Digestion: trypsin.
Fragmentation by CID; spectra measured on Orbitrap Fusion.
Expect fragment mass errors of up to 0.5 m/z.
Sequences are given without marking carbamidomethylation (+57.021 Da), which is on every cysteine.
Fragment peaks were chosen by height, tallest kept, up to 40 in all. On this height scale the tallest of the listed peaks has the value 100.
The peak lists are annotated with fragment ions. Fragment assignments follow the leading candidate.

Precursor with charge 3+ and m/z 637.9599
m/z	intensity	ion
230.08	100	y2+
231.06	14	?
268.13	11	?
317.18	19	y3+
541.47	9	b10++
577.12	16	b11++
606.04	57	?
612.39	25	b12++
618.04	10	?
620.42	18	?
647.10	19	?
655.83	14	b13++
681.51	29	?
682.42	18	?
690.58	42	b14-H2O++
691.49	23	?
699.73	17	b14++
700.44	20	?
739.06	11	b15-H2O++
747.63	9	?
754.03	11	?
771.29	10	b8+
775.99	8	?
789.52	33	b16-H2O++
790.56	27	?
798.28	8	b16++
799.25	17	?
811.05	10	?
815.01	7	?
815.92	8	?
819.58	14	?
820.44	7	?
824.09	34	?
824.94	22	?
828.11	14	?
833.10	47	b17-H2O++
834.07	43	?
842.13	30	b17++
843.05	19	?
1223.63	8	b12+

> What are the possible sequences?
1) ASPGHSPHYFAASSPTSPN: 99%

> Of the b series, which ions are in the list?
b8, b10, b11, b12, b13, b14, b16 and b17.

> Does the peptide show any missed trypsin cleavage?
No.

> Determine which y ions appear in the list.
y2 and y3.